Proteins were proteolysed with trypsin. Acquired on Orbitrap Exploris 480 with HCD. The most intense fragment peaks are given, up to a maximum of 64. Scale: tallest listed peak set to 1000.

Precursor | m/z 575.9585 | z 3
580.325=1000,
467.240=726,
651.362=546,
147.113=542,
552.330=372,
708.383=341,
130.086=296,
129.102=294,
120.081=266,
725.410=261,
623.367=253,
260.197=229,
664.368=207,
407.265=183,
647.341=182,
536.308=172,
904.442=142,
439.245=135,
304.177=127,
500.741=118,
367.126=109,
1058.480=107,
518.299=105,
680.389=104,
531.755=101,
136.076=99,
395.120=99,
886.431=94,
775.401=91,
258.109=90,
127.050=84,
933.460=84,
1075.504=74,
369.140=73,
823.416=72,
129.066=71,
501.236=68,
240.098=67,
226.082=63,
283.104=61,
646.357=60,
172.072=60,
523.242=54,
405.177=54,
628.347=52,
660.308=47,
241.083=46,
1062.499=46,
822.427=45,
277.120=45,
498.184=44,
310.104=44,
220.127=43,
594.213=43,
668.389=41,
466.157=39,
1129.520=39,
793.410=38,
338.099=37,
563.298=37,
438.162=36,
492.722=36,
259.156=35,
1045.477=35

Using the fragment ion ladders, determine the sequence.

With m/z 575.9585 and charge 3+, the precursor has a neutral mass of 1724.854 Da.

y series, reading in from the C-terminus, initial value water plus a proton (19.018):
y1 147.113: +128.095 = K
y2 260.197: +113.084 = L/I
y3 407.265: +147.068 = F
y4 536.308: +129.043 = E
y5 664.368: +128.060 = Q
y6 793.410: +129.042 = E
y7 904.442: +111.032 = Q(-17.03)
y9 1075.504: +171.062 = possibly G + N
Gap from the last y ion to MH+: 650.36 = a gap (residues unknown)

b ladder as read from the N-terminus, with a proton (1.007) as the base:
b2 304.177: +303.170 = possibly F + R
b3 467.240: +163.063 = Y
b4 580.325: +113.085 = L/I
b5 651.362: +71.037 = A
b6 708.383: +57.021 = G
b7 822.427: +114.044 = N
b8 933.460: +111.033 = Q(-17.03)
b9 1062.499: +129.039 = E

Combined: [303.170]YLAGNQ[-17.0265]EQEFLK. These steps give only the mass of each gap. L is written for L/I.

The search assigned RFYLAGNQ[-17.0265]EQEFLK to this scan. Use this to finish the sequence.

Gap 303.170 -> RF (303.170)
The peptide's calculated mass is 1724.852 Da.

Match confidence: probable
Peak annotations: 120.081 is immonium F | 129.066 is internal AG | 129.102 is y1-H2O | 130.086 is y1-NH3 | 136.076 is immonium Y | 147.113 is y1 | 172.072 is internal GN | 226.082 is internal NQ[-17.0265] | 240.098 is internal EQ-H2O | 241.083 is internal Q[-17.0265]E | 258.109 is internal EQ | 260.197 is y2 | 277.120 is internal EF | 283.104 is internal GNQ[-17.0265] | 304.177 is b2 | 369.140 is internal Q[-17.0265]EQ | 405.177 is internal QEF | 407.265 is y3 | 439.245 is a3 | 467.240 is b3 | 498.184 is internal Q[-17.0265]EQE | 500.741 is y8-H2O²⁺ | 501.236 is y8-NH3²⁺ | 518.299 is y4-H2O | 523.242 is b9-NH3²⁺ | 531.755 is b9²⁺ | 536.308 is y4 | 552.330 is a4 | 563.298 is b4-NH3 | 580.325 is b4 | 623.367 is a5 | 646.357 is y5-H2O | 647.341 is y5-NH3 | 651.362 is b5 | 660.308 is b11²⁺ | 664.368 is y5 | 680.389 is a6 | 708.383 is b6 | 775.401 is y6-H2O | 793.410 is y6 | 822.427 is b7 | 886.431 is y7-H2O | 904.442 is y7 | 933.460 is b8 | 1045.477 is b9-NH3 | 1058.480 is y9-NH3 | 1062.499 is b9 | 1075.504 is y9 | 1129.520 is y10-NH3